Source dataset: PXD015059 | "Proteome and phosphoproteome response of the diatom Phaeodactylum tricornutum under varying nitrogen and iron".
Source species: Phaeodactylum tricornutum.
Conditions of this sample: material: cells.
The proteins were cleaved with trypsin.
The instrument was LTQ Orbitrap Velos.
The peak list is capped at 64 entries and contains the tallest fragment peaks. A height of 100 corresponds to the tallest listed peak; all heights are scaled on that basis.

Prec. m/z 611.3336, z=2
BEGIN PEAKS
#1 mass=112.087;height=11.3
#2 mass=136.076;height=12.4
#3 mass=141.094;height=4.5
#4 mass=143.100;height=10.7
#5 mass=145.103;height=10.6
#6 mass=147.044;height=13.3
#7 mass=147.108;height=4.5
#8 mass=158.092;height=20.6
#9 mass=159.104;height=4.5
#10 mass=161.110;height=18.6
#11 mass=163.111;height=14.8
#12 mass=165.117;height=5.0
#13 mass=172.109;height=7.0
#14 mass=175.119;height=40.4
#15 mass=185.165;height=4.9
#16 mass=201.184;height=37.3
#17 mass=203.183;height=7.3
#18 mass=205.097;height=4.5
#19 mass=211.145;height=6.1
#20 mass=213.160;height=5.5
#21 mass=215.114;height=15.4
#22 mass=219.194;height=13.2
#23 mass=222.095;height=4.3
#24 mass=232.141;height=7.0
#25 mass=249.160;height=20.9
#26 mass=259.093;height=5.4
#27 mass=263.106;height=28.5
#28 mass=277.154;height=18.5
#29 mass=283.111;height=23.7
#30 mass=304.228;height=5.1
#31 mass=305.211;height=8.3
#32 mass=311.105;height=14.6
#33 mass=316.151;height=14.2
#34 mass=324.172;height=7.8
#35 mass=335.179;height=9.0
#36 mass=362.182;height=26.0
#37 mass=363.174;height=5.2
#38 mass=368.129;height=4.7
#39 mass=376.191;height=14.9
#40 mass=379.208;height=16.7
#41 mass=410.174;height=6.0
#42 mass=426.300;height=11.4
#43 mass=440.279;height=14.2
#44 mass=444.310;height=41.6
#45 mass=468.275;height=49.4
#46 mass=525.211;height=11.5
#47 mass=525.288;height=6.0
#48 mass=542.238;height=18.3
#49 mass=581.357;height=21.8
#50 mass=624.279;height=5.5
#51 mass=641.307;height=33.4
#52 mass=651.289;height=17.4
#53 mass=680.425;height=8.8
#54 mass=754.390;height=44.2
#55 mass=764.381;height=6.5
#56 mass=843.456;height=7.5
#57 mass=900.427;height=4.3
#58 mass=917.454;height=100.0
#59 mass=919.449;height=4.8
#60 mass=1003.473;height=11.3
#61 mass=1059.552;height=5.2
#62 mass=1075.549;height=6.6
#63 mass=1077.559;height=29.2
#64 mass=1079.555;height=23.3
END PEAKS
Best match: [iTRAQ8plex]-YIVM[Dioxidation]FGR
Est. probability: 90%
Chemical formula: C49[13C]7H88N13[15N]O14S | Monoisotopic mass: 1220.6530 Da | Bonds covered: 6 of 6 | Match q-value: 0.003 | Protein's organism: Phaeodactylum tricornutum | Precursor neutral mass: 1220.653 Da | Order not fixed by the main ion series: none
Labelled peaks:
175.119	y1+
232.141	y2+
379.208	y3+
542.238	y4+
641.307	y5+
754.390	y6+
468.275	b1+
581.357	b2+
680.425	b3+
843.456	b4+
158.092	y1-NH3+
215.114	y2-NH3+
362.182	y3-NH3+
525.211	y4-NH3+
263.106	y4-NH3++
624.279	y5-NH3+
440.279	a1+
368.129	internal M[Dioxidation]FG
376.191	internal IVM[Dioxidation]
410.174	internal VM[Dioxidation]F
112.087	immonium R-NH3
136.076	immonium Y
305.211	whole tag